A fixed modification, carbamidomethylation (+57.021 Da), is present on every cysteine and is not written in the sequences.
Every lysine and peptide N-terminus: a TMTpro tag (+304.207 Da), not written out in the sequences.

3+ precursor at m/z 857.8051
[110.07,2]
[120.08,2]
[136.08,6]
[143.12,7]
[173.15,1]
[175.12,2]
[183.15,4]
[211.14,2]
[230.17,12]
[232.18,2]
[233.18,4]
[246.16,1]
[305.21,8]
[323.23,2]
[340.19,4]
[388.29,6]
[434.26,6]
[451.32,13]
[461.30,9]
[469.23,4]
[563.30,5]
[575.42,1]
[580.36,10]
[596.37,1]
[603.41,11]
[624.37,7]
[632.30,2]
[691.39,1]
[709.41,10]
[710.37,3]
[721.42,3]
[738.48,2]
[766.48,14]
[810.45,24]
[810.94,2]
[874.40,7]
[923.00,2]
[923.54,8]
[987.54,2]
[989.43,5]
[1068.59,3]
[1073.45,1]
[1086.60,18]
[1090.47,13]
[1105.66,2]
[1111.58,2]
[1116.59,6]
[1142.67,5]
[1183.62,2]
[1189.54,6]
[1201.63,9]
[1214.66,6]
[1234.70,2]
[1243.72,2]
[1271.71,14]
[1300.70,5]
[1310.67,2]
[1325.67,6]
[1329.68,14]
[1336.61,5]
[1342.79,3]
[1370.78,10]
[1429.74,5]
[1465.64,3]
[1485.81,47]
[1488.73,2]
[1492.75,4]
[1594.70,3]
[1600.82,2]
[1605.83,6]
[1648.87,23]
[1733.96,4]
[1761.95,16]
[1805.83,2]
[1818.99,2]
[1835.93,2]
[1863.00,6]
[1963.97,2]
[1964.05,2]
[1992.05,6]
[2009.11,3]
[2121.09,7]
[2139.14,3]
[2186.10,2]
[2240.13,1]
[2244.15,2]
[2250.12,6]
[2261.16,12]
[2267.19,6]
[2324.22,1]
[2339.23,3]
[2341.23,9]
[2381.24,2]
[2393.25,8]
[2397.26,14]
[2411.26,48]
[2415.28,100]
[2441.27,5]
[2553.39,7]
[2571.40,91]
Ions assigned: 451.32 -> y1+ +K, 580.36 -> y2+ +E, 709.41 -> y3+ +E, 810.45 -> y4+ +T, 923.54 -> y5+ +L, 1086.60 -> y6+ +Y, 1201.63 -> y7+ +D, 1300.70 -> y8+ +V, 1429.74 -> y9+ +E, 2009.11 -> y11+ +FK, 434.26 -> b1+ +E, 563.30 -> b2+ +E, 710.37 -> b3+ +F, 1142.67 -> b4+ +K, 1271.71 -> b5+ +E, 1370.78 -> b6+ +V, 1485.81 -> b7+ +D, 1648.87 -> b8+ +Y, 1761.95 -> b9+ +L, 1863.00 -> b10+ +T, 1992.05 -> b11+ +E, 2121.09 -> b12+ +E, 691.39 -> y3-H2O+, 1068.59 -> y6-H2O+, 1183.62 -> y7-H2O+, 923.00 -> b10-H2O++, 1243.72 -> a5+, 1342.79 -> a6+, 1733.96 -> a9+, 1964.05 -> a11+, 2571.40 -> prec+, 120.08 -> imm F, 136.08 -> imm Y, 305.21 -> intact tag
Call: EEFKEVDYLTEEK
Probability: 99%
Other candidates: none in contention
PTMs: only the fixed ones
Calculated monoisotopic mass: 2570.3937 Da
Backbone bonds with an ion: 12 of 12
Precursor neutral mass: 2570.393 Da
Residues the ladder does not order: none

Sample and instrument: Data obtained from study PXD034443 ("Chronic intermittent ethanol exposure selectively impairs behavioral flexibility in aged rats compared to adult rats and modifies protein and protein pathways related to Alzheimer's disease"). The sample is from Rattus norvegicus. Conditions of this sample: material: hippocampus; time: young adult (8 weeks old at start); tmt mix: ethanol gavage and water gavage rats; fraction: 17. Enzyme used for proteolysis: trypsin. The peptides were measured on Q Exactive HF.